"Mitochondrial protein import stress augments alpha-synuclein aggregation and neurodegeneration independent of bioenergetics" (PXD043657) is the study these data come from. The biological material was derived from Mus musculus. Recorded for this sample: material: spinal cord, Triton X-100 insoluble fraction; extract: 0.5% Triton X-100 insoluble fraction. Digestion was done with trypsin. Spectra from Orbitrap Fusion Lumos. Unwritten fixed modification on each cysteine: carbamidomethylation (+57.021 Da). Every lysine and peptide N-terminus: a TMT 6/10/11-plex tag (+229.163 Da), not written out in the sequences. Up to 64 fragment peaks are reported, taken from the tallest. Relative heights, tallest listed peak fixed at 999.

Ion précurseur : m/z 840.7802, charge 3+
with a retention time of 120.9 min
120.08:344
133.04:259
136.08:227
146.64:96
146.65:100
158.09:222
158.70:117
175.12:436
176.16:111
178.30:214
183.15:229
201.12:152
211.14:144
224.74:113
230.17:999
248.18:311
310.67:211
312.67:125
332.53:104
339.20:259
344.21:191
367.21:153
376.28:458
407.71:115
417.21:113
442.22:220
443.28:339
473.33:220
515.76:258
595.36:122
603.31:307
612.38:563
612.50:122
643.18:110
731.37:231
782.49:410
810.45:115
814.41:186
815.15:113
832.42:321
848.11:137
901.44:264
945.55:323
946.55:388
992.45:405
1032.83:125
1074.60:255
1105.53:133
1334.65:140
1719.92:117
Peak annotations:
m/z 175.12: y1
m/z 612.38: y5
m/z 782.49: y7
m/z 945.55: y8
m/z 1074.60: y9
m/z 344.21: b1
m/z 443.28: b2
m/z 603.31: b3
m/z 731.37: b4
m/z 832.42: b5
m/z 992.45: b6
m/z 1105.53: b7
m/z 158.09: y1-17
m/z 595.36: y5-17
m/z 814.41: b5-18
m/z 339.20: PIQ internal
m/z 133.04: C(cam) immonium
m/z 136.08: Y immonium
m/z 230.17: whole tag
m/z 946.55: y8 isotope
Rank 1: NVCQTCLLDLEYGLPIQVR
Est. probability: 0.99
Other contenders: none close
Theoretical neutral mass: 2519.3079 Da
Precursor error: +4.3 ppm
Explained intensity: 56%
Backbone bonds with an ion: 12 of 18
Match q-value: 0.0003
Protein match: Pre-mRNA-splicing factor RBM22 (Rbm22, Q8BHS3)
Organism: Mus musculus
Observed mass: 2519.319 Da
Residues whose order the peaks leave open: L8-L10, G13-L14, P15-V18